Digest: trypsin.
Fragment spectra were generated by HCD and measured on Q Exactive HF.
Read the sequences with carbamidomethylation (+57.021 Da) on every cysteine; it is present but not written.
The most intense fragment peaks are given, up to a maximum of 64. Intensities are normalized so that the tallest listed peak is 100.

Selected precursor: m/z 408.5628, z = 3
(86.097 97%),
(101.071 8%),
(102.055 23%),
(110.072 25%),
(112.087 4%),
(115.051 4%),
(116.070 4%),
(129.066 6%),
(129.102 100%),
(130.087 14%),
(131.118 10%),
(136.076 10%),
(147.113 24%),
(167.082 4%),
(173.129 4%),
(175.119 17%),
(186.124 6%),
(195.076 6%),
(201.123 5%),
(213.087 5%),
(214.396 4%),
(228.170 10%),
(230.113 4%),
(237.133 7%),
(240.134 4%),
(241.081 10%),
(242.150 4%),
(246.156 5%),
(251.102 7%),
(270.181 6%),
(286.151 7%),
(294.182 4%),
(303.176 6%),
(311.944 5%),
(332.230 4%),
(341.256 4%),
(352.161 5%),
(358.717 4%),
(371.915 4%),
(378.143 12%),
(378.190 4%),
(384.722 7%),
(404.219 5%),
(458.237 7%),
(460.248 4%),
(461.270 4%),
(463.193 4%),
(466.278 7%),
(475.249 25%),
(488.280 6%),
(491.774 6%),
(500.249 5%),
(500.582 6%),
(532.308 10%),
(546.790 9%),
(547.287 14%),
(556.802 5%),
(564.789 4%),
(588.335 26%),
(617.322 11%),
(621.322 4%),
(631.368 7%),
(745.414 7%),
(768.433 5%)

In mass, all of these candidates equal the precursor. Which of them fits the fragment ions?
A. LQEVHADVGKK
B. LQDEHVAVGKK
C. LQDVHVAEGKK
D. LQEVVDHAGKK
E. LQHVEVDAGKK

C

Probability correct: 0.99
Fragment assignments: 86.10 [imm. L/I], 101.07 [imm. Q], 102.06 [imm. E], 110.07 [imm. H], 129.10 [y1-H2O], 130.09 [y1-NH3], 147.11 [y1], 242.15 [b2], 332.23 [y3], 352.16 [internal DVH], 384.72 [y7++], 461.27 [y4], 475.25 [b9++], 491.77 [y9++], 532.31 [y5], 546.79 [y10-H2O++], 547.29 [y10-NH3++], 631.37 [y6], 745.41 [b7-H2O], 768.43 [y7]